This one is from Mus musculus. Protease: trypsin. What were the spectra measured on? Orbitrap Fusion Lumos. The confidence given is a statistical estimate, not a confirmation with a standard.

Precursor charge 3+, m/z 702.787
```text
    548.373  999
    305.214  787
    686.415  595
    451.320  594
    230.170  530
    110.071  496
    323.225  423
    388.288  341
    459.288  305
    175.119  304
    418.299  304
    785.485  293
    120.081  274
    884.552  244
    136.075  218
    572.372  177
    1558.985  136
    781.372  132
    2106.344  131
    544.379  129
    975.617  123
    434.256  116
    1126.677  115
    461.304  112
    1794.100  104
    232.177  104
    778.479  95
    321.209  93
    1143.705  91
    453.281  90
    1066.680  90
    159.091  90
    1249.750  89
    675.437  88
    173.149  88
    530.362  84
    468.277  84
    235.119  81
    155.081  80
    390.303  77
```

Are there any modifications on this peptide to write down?
Yes: a TMTpro tag on the N-terminus, a TMTpro tag on K9 and a TMTpro tag on K11.

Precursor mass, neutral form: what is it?
By the relation M = (m/z − 1.00728) × 3, M is 2105.339 Da.

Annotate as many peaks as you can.
548.37 = y2; 305.21 = cleaved tag; 686.42 = b4; 451.32 = y1; 459.29 = b2; 785.49 = b5; 884.55 = b6; 572.37 = b3; 1558.99 = b9; 2106.34 = p; 544.38 = a3; 1126.68 = b8; 675.44 = LEK(+304.21) internal; 530.36 = y2-18

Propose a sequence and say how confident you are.
(+304.21)-PGLNVVLEK(+304.21)PK(+304.21)
Certainty: 0.99

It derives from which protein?
Probable rRNA-processing protein EBP2 (Ebna1bp2, Q9D903), residues 34 to 44.

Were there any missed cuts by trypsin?
No.